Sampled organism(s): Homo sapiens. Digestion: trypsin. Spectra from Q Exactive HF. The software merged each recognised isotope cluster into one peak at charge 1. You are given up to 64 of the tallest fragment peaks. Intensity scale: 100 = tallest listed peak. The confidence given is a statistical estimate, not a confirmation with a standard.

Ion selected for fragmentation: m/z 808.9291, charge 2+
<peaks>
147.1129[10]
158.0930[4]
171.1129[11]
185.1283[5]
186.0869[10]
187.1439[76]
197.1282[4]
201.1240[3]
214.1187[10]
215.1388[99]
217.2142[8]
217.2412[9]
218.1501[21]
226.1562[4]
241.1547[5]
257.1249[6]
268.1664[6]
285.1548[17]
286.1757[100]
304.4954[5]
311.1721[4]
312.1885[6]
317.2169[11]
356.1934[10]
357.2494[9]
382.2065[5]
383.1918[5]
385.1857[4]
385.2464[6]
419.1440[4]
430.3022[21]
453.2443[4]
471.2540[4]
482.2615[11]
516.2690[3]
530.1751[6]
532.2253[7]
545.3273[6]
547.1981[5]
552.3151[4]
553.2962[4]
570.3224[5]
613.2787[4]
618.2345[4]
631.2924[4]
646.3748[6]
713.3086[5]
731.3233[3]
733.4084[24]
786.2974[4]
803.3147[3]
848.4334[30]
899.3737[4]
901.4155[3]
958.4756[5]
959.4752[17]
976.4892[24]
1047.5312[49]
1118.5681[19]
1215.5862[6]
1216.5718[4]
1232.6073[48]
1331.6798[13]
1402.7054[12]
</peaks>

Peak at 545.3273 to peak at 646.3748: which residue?
The observed gap, 101.0475, agrees with the residue mass of threonine (T), 101.0477.

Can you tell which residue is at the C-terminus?
Lysine (K).

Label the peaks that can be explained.
b3	286.1757
b2	215.1388
a2	187.1439
y10	1047.5312
y12	1232.6073
y8	848.4334
y9	976.4892
y7	733.4084
y4	430.3022
y2	218.1501
y11	1118.5681
AVN internal	285.1548
y9-NH3	959.4752
y13	1331.6798
y14	1402.7054
AV internal	171.1129
y3	317.2169
b5-NH3	482.2615
y1	147.1129
VN internal	214.1187
NA internal	186.0869
AVNA internal	356.1934
a4	357.2494
b4	385.2464
b3-H2O	268.1664
y12-NH3	1215.5862
y6	646.3748
NAA internal	257.1249
y5	545.3273
y9-H2O	958.4756
LA internal	185.1283
b6	570.3224
b6-H2O	552.3151
NAAQ internal	385.1857
NA-CO internal	158.0930
b6-NH3	553.2962
b2-H2O	197.1282
y2-NH3	201.1240

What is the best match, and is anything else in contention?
{"TLAVNAAQDSTDLVAK": "99%"}

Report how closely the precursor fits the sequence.
The error is +1.2 ppm relative to the theoretical m/z of 808.9281.

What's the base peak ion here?
Identity of m/z 286.1757: b3 - the first 3 residues (TLA), charge 1+.

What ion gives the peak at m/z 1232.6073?
Assignment for m/z 1232.6073: y12, i.e. the last 12 residues (NAAQDSTDLVAK), charge 1+.

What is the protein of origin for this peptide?
T-complex protein 1 subunit alpha (TCP1, P17987), residues 451 to 466.